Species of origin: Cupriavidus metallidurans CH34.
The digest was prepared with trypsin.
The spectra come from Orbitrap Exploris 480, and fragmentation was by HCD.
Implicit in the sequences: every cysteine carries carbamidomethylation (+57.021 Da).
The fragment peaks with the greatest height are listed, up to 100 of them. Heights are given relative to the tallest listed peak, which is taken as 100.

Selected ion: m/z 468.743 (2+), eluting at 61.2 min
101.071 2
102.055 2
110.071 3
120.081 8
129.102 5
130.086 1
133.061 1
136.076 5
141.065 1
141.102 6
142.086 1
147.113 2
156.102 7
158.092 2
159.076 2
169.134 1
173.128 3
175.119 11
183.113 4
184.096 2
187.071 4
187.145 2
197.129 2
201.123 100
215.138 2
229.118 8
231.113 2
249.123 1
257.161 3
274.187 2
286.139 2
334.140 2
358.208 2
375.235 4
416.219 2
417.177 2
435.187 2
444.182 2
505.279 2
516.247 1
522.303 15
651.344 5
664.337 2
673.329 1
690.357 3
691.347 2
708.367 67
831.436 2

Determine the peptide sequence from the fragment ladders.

The 2+ precursor ion, m/z 468.743, has neutral mass 935.471 Da.

y ions read from the C-terminal end; the starting point is water plus a proton (19.018):
y1 175.119: +156.101 = R
y2 274.187: +99.068 = V
y3 375.235: +101.048 = T
y4 522.303: +147.068 = F
y5 651.344: +129.041 = E
y6 708.367: +57.023 = G
Last y -> MH+ (whole peptide): 228.11 = a gap that could be D + L/I, or E + V, or M + P

b ions, from the N-terminus, starting at a proton (1.007):
b2 229.118: +228.111 = a gap that could be D + L/I, or E + V, or M + P
b3 286.139: +57.021 = G

The steps fix {228.111}GEFTVR, where a mass stands for residues that they leave open.

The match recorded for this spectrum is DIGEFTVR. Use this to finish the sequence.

The gap of 228.111 is DI, calculated 228.111.
The peptide's calculated mass is 935.471 Da.

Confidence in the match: 99%
Identified fragments: 102.055 = imm(E) | 120.081 = imm(F) | 158.092 = y(1)-NH3 | 159.076 = internal GE-CO | 175.119 = y(1) | 187.071 = internal GE | 201.123 = a(2) | 229.118 = b(2) | 231.113 = internal FT-H2O | 249.123 = internal FT | 257.161 = y(2)-NH3 | 274.187 = y(2) | 286.139 = b(3) | 334.140 = internal GEF | 358.208 = y(3)-NH3 | 375.235 = y(3) | 435.187 = internal GEFT | 505.279 = y(4)-NH3 | 522.303 = y(4) | 651.344 = y(5) | 690.357 = y(6)-H2O | 691.347 = y(6)-NH3 | 708.367 = y(6)